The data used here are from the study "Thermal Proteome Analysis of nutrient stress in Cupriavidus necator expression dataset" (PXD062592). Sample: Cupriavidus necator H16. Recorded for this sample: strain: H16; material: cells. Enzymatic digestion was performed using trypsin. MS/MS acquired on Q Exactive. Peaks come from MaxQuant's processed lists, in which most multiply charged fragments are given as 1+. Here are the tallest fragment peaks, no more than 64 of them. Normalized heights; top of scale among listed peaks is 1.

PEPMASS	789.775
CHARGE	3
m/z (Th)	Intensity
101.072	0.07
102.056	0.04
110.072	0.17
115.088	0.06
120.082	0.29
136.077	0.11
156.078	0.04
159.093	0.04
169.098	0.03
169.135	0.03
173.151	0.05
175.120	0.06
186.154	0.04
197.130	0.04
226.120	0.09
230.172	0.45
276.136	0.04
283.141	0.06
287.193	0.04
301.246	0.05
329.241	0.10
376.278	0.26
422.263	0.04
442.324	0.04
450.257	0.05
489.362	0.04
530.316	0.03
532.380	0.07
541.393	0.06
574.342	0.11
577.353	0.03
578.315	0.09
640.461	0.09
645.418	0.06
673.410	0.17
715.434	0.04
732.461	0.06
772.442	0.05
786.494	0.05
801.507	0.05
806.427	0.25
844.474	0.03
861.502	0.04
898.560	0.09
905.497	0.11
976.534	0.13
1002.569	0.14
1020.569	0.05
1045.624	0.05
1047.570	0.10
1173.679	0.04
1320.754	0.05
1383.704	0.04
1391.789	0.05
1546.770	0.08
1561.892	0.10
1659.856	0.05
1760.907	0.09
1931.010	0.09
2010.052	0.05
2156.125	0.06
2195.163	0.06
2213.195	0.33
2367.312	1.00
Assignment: (tmt)-GYQLDVAAFQALEAERK(tmt), probability 0.99
Mods: a TMT 6/10/11-plex tag on the N-terminus and a TMT 6/10/11-plex tag on K17 | Formula: C101[13C]8H173N25[15N]2O31 | Theoretical neutral mass: 2366.3000 Da | Share of listed intensity explained: 57% | Bonds covered: 13 of 16 | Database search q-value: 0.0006 | Protein: Serine--tRNA ligase (serS, Q0KDK9) | Order not fixed by the main ion series: L4-D5, A11-L12, A14-E15
Fragment ions: 101.07 [imm(Q)]; 102.06 [imm(E)]; 120.08 [imm(F)]; 136.08 [imm(Y)]; 230.17 [intact tag]; 287.19 [b1]; 376.28 [y1]; 422.26 [a2]; 450.26 [b2]; 532.38 [y2]; 578.32 [b3]; 715.43 [y4-NH3]; 732.46 [y4]; 772.44 [y12-H2O++]; 806.43 [b5]; 844.47 [y5-NH3]; 861.50 [y5]; 905.50 [b6]; 976.53 [b7]; 1045.62 [y7]; 1047.57 [b8]; 1173.68 [y8]; 1320.75 [y9]; 1391.79 [y10]; 1561.89 [y12]; 2367.31 [precursor]